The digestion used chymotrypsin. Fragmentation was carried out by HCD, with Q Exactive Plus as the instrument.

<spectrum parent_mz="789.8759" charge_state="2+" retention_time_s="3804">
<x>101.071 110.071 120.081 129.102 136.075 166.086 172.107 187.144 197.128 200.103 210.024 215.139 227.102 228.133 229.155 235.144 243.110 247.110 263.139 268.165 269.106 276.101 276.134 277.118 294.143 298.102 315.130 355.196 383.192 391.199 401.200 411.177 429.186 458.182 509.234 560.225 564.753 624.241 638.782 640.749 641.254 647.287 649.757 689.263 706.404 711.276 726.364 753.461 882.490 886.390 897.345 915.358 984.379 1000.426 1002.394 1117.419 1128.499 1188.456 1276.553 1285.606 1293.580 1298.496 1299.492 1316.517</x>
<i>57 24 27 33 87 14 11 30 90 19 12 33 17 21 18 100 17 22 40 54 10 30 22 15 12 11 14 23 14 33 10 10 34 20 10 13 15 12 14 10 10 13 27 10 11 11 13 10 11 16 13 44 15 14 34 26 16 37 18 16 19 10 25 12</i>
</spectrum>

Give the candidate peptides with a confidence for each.
LTAPEKIEEC(cam)NQF (confidence 0.99)

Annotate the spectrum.
101.07 (imm(Q)) | 120.08 (imm(F)) | 166.09 (y(1)) | 187.14 (a(2)) | 197.13 (b(2)-H2O) | 215.14 (b(2)) | 268.17 (b(3)-H2O) | 276.13 (y(2)-H2O) | 277.12 (y(2)-NH3) | 294.14 (y(2)) | 355.20 (int(PEK)) | 638.78 (y(10)-NH3++) | 647.29 (y(10)++) | 726.36 (int(PEKIEE)) | 753.46 (b(7)) | 882.49 (b(8)) | 1276.55 (y(10)-NH3) | 1285.61 (b(11)) | 1293.58 (y(10))
Looks chimeric with: YVQADSPEEMHSW [z=2] - 263.14 (b(2)) | 391.20 (b(3)) | 429.19 (y(3)) | 560.23 (y(4)) | 1002.39 (y(8)) | 1117.42 (y(9)) | 1188.46 (y(10)) | 1316.52 (y(11))